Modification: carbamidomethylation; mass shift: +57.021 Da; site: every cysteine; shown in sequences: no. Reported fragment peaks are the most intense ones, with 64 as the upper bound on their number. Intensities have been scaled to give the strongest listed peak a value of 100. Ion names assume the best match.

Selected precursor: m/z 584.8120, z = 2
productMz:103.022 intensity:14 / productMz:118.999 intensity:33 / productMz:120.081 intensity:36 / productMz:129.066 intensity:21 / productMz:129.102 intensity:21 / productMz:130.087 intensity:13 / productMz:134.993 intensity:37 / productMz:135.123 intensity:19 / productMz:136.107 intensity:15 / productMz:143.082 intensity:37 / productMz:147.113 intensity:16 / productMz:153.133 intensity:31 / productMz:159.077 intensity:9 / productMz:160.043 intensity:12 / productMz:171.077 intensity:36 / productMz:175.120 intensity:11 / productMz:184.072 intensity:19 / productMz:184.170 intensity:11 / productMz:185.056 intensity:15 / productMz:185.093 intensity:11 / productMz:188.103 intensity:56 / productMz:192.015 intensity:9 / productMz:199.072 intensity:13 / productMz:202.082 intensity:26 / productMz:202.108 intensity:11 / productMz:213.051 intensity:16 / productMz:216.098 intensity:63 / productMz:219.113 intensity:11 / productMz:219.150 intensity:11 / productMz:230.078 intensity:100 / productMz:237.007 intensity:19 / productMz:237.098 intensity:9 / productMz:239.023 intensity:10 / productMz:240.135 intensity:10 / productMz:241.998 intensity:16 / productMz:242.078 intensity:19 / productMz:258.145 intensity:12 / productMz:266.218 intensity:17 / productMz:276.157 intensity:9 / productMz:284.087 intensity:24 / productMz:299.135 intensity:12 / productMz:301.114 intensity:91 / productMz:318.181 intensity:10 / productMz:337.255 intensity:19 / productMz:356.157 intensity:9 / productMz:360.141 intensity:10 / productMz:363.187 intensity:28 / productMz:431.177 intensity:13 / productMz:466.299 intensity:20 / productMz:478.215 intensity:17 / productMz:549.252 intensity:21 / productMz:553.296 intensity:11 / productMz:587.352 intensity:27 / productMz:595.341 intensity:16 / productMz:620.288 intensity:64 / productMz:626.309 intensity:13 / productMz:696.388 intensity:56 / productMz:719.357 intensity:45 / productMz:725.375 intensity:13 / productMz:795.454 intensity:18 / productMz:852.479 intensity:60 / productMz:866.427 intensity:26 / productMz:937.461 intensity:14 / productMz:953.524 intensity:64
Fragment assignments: 135.123 -> y1-H2O | 136.107 -> y1-NH3 | 153.133 -> y1 | 188.103 -> a2 | 199.072 -> b2-NH3 | 216.098 -> b2 | 240.135 -> int(TGV-H2O) | 258.145 -> int(TGV) | 266.218 -> y2 | 299.135 -> b3-H2O | 337.255 -> y3 | 356.157 -> b4-H2O | 360.141 -> int(TEE) | 431.177 -> int(TEEA) | 466.299 -> y4 | 595.341 -> y5 | 696.388 -> y6 | 795.454 -> y7 | 852.479 -> y8 | 953.524 -> y9
Candidate peptides:
1) NTTGVTEEALK(+6) [99%]
Modified residues: a heavy SILAC label on K11
Elemental formula: C42[13C]6H83N13O20
Theoretical neutral mass: 1167.6079 Da
Mass error: +1.4 ppm
Matched intensity: 34%
Protein match: Spectrin alpha chain, non-erythrocytic 1 (Sptan1, P16546)
Protein positions: 2316-2326
Protein's organism: Mus musculus
Observed mass: 1167.609 Da

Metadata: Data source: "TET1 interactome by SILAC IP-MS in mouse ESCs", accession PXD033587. The material is from Mus musculus. The sample: material: embryonic stem cells; silac mix: Tet1 FLAG IP (light) vs empty vector IP (heavy). The proteins underwent trypsin digestion. Fragment spectra were generated by HCD and measured on LTQ Orbitrap Velos.